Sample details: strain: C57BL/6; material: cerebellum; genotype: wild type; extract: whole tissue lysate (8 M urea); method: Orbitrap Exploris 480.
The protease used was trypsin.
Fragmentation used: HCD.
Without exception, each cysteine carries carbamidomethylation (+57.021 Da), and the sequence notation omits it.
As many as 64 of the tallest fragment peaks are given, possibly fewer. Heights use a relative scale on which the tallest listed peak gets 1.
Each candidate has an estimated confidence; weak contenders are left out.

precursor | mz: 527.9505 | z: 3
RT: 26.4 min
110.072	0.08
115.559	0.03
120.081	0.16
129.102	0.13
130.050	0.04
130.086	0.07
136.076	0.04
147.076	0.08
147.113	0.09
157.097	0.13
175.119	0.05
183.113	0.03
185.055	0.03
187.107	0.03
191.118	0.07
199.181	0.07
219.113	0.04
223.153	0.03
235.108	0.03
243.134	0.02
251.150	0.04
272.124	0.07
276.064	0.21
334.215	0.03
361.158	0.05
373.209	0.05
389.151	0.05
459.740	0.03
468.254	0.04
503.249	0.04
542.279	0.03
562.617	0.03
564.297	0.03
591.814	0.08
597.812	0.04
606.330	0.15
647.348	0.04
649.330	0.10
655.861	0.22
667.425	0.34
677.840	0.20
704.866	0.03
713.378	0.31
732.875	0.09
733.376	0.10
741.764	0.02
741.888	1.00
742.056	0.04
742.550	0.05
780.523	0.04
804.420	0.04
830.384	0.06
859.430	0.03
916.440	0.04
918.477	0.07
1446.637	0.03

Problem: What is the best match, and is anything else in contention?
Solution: VGDVYIPRDRYTK, firm

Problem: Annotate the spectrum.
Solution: a2 129.102; y1-NH3 130.086; Y immonium 136.076; y1 147.113; b2 157.097; b3 272.124; y7-NH3²⁺ 459.740; y7²⁺ 468.254; y9-NH3²⁺ 597.812; y9²⁺ 606.330; y10²⁺ 655.861; y11-NH3²⁺ 704.866; y11²⁺ 713.378; y12-H2O²⁺ 732.875; y12-NH3²⁺ 733.376; y12²⁺ 741.888; y7-NH3 918.477

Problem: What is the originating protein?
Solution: Serine/arginine-rich splicing factor 2 (SRSF2, Q01130, Homo sapiens), residues 40 to 52 (other genes whose proteins hold it: 1).

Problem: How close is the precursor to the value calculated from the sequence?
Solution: m/z (calc) = 527.9510; error = -0.9 ppm.

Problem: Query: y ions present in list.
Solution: y1, y7, y9, y10, y11 and y12.